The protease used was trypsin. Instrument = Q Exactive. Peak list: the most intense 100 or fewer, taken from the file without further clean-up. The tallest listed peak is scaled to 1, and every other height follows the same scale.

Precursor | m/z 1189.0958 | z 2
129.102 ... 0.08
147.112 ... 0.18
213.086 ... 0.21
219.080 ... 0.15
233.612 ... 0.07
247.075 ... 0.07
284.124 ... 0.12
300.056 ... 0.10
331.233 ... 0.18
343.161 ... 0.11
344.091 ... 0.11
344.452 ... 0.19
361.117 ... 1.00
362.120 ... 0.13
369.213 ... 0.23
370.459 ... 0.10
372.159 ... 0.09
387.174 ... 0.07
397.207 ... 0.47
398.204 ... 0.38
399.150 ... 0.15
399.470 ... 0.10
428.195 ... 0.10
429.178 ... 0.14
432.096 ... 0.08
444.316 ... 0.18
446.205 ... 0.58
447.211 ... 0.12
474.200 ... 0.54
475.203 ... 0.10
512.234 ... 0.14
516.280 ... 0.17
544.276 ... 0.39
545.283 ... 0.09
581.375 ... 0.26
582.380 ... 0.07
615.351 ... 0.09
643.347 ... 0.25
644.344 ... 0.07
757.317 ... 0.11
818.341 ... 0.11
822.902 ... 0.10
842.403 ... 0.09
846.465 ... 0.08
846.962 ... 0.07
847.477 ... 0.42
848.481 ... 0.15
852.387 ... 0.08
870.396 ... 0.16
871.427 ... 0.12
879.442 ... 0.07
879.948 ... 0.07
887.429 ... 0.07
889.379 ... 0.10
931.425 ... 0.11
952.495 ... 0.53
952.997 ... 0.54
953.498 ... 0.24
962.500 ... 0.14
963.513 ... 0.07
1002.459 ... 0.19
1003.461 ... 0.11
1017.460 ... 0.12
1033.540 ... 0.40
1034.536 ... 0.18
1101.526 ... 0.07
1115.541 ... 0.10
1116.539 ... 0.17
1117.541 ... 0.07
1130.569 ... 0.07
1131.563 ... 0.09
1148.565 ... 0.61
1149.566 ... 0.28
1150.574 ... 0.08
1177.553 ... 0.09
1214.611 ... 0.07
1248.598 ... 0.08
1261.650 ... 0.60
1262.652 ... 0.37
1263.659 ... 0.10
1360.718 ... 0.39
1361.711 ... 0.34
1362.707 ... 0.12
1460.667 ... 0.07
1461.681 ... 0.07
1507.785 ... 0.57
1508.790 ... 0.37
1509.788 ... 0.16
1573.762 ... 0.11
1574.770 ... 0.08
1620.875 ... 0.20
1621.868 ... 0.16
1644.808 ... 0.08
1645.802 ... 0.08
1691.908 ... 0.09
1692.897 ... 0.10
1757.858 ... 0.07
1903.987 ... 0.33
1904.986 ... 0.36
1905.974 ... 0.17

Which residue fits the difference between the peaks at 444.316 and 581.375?
For a gap of 137.059, the match is histidine (H), with residue mass 137.059.

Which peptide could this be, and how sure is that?
DMGGLPDALFVIDADHEHIAIK
Confidence: 99%

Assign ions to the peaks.
y1-H2O+ (129.102), y1+ (147.112), internal PD (213.086), a2+ (219.080), b2+ (247.075), internal PDA (284.124), y3+ (331.233), b4+ (361.117), b4+ M+1 (362.120), internal LPDA (397.207), y4+ (444.316), a5+ (446.205), a5+ M+1 (447.211), b5+ (474.200), b5+ M+1 (475.203), internal PDALF (544.276), internal PDALF M+1 (545.283), y5+ (581.375), y5+ M+1 (582.380), internal PDALFV (643.347), b8+ (757.317), a9+ (842.403), y15++ (846.465), y15++ M+1 (846.962), y7+ (847.477), y7+ M+1 (848.481), b9-H2O+ (852.387), b9+ (870.396), y17++ (952.495), y17++ M+1 (952.997), y17++ M+2 (953.498), y8+ (962.500), b10+ (1017.460), y9+ (1033.540), y9+ M+1 (1034.536), b11+ (1116.539), b11+ M+1 (1117.541), y10+ (1148.565), y10+ M+1 (1149.566), y10+ M+2 (1150.574), y11+ (1261.650), y11+ M+1 (1262.652), y11+ M+2 (1263.659), y12+ (1360.718), y12+ M+1 (1361.711), y12+ M+2 (1362.707), y13+ (1507.785), y13+ M+1 (1508.790), y13+ M+2 (1509.788), y14+ (1620.875), y14+ M+1 (1621.868), y15+ (1691.908), y15+ M+1 (1692.897), y17+ (1903.987), y17+ M+1 (1904.986), y17+ M+2 (1905.974)

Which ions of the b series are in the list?
b2, b4, b5, b8, b9, b10 and b11.